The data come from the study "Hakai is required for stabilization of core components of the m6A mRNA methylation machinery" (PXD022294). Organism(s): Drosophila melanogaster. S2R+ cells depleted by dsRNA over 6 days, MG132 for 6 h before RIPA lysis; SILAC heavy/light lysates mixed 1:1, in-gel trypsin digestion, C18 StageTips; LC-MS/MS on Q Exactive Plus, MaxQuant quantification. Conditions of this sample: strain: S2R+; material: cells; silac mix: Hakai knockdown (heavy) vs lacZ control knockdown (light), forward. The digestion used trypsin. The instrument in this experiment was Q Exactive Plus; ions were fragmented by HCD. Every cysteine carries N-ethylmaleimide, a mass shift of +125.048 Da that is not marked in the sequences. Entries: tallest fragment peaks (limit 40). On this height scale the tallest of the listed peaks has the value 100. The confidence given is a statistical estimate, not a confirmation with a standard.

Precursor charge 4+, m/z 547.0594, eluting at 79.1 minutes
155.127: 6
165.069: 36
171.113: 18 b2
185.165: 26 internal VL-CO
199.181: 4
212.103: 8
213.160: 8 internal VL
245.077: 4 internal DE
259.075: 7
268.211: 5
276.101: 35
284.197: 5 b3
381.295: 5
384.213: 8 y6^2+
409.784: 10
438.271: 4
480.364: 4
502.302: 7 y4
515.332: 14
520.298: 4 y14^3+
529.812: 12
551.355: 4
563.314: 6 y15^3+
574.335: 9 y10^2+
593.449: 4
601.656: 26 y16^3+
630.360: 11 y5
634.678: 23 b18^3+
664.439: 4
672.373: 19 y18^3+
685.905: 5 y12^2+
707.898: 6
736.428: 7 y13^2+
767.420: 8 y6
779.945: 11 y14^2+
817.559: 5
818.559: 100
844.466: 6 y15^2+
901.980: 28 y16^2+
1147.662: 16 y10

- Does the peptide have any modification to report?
  Yes, the peptide is modified: a heavy SILAC label on K10 and a heavy SILAC label on R20.

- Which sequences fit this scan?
  AVLVDESTSK(+8)PLAVHQAFVR(+10) - 99%